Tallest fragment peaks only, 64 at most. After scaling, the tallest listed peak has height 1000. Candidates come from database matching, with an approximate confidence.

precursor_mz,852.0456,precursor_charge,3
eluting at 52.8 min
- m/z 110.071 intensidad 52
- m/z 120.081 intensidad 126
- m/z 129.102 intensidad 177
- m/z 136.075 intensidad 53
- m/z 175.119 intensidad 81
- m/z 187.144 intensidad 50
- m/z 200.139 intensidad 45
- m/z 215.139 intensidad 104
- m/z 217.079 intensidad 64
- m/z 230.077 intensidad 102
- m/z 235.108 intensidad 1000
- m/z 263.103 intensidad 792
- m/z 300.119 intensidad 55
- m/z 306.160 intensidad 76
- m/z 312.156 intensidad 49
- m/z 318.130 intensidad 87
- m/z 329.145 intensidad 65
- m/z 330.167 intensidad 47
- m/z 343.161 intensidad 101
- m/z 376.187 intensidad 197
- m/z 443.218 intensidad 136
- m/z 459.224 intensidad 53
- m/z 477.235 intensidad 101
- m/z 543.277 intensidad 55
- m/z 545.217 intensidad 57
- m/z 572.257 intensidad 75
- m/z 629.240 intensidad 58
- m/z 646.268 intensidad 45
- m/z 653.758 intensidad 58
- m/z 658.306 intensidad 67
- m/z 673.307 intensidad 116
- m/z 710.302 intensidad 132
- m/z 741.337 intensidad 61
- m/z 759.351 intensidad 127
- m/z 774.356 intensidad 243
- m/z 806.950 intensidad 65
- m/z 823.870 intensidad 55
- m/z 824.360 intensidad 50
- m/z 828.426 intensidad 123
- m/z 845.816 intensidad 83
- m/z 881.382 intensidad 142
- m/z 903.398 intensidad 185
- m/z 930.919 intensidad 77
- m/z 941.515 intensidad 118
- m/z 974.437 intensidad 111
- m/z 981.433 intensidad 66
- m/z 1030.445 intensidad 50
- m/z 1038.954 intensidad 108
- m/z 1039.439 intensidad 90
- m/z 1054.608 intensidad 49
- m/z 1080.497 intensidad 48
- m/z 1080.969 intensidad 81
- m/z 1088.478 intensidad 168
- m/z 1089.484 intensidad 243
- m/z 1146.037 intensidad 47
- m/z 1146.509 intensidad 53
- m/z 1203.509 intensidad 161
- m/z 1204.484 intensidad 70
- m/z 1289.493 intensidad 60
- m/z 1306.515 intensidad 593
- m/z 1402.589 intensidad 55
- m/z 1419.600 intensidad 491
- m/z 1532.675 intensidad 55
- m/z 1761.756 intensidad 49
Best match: DFLTDTVDNIICDDAETTEHMR (99%)
Theoretical neutral mass: 2553.0999 Da | Precursor error: +5.9 ppm | Matched intensity: 54% | Neutral mass: 2553.115 Da | Residues whose order the peaks leave open: D1-F2, D5-D8, N9-C12
Fragment annotation:
- m/z 110.071 intensidad 52 imm. H
- m/z 120.081 intensidad 126 imm. F
- m/z 129.102 intensidad 177 none
- m/z 136.075 intensidad 53 none
- m/z 175.119 intensidad 81 y1
- m/z 187.144 intensidad 50 internal LT-CO
- m/z 200.139 intensidad 45 none
- m/z 215.139 intensidad 104 internal LT
- m/z 217.079 intensidad 64 none
- m/z 230.077 intensidad 102 internal DN
- m/z 235.108 intensidad 1000 a2
- m/z 263.103 intensidad 792 b2
- m/z 300.119 intensidad 55 internal TDT-H2O
- m/z 306.160 intensidad 76 y2
- m/z 312.156 intensidad 49 internal LTD-H2O
- m/z 318.130 intensidad 87 internal TDT
- m/z 329.145 intensidad 65 internal VDN
- m/z 330.167 intensidad 47 internal LTD
- m/z 343.161 intensidad 101 internal DNI
- m/z 376.187 intensidad 197 b3
- m/z 443.218 intensidad 136 y3
- m/z 459.224 intensidad 53 b4-H2O
- m/z 477.235 intensidad 101 b4
- m/z 543.277 intensidad 55 none
- m/z 545.217 intensidad 57 none
- m/z 572.257 intensidad 75 y4
- m/z 629.240 intensidad 58 none
- m/z 646.268 intensidad 45 none
- m/z 653.758 intensidad 58 none
- m/z 658.306 intensidad 67 none
- m/z 673.307 intensidad 116 y5
- m/z 710.302 intensidad 132 none
- m/z 741.337 intensidad 61 none
- m/z 759.351 intensidad 127 none
- m/z 774.356 intensidad 243 y6
- m/z 806.950 intensidad 65 none
- m/z 823.870 intensidad 55 none
- m/z 824.360 intensidad 50 y14++
- m/z 828.426 intensidad 123 none
- m/z 845.816 intensidad 83 none
- m/z 881.382 intensidad 142 none
- m/z 903.398 intensidad 185 y7
- m/z 930.919 intensidad 77 none
- m/z 941.515 intensidad 118 none
- m/z 974.437 intensidad 111 y8
- m/z 981.433 intensidad 66 none
- m/z 1030.445 intensidad 50 y18-H2O++
- m/z 1038.954 intensidad 108 none
- m/z 1039.439 intensidad 90 y18++
- m/z 1054.608 intensidad 49 none
- m/z 1080.497 intensidad 48 none
- m/z 1080.969 intensidad 81 y19-H2O++
- m/z 1088.478 intensidad 168 none
- m/z 1089.484 intensidad 243 none
- m/z 1146.037 intensidad 47 none
- m/z 1146.509 intensidad 53 y20++
- m/z 1203.509 intensidad 161 none
- m/z 1204.484 intensidad 70 y10
- m/z 1289.493 intensidad 60 y11-H2O
- m/z 1306.515 intensidad 593 none
- m/z 1402.589 intensidad 55 none
- m/z 1419.600 intensidad 491 none
- m/z 1532.675 intensidad 55 none
- m/z 1761.756 intensidad 49 none

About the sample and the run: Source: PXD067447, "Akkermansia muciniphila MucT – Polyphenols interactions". Source organism: Akkermansia muciniphila ATCC BAA-835. Sample details: strain: MucT (ATCC BAA-835); material: cells; medium: basal medium; treatment: vehicle control; time: 12 h. Protein digestion was performed with trypsin. Acquired on Orbitrap Exploris 480 with HCD.